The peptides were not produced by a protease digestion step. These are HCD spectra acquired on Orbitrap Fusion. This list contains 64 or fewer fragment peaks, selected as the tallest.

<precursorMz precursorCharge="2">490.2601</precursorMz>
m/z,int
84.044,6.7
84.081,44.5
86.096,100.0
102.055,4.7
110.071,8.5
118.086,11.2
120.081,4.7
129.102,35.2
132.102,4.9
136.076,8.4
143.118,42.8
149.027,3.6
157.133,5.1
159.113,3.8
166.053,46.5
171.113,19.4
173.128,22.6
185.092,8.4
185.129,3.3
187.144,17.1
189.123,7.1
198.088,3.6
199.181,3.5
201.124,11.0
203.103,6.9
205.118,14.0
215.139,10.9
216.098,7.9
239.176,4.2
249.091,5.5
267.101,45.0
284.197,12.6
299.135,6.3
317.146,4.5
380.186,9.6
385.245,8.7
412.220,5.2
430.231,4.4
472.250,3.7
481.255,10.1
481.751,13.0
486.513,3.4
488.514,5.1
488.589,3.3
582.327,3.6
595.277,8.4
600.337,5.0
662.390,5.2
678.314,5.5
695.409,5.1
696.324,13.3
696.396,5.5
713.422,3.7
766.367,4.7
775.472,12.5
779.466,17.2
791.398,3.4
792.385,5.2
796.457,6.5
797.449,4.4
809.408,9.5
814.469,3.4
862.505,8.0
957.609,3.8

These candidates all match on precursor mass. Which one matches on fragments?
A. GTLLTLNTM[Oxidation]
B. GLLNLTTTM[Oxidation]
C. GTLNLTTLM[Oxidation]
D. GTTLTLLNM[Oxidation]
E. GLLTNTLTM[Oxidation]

The answer is E, GLLTNTLTM[Oxidation].

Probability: 99%
Fragment assignments: 86.096 [Imm-L/I] | 166.053 [y1] | 267.101 [y2] | 143.118 [a2] | 171.113 [b2] | 187.144 [internal-LT-CO] | 696.324 [y6] | 481.751 [prec-NH3²⁺] | 284.197 [b3] | 215.139 [internal-LT] | 481.255 [prec-H2O²⁺] | 380.186 [y3] | 809.408 [y7] | 385.245 [b4] | 595.277 [y5] | 216.098 [internal-TN] | 203.103 [y2-CH4SO] | 796.457 [b8-H2O] | 299.135 [internal-TNT-H2O] | 678.314 [y6-H2O] | 696.396 [b7-NH3] | 249.091 [y2-H2O] | 792.385 [y7-NH3] | 695.409 [b7-H2O] | 600.337 [b6] | 102.055 [y1-CH4SO] | 317.146 [internal-TNT] | 430.231 [internal-LTNT] | 797.449 [b8-NH3] | 713.422 [b7] | 582.327 [b6-H2O] | 198.088 [internal-TN-H2O] | 814.469 [b8] | 791.398 [y7-H2O]
Probable second peptide in the scan: SLYKGLLSV, charge 2, m/z 490.29; its peaks: 118.086 [y1] | 201.124 [b2] | 205.118 [y2] | 662.390 [b6] | 775.472 [b7] | 779.466 [y7] | 862.505 [b8]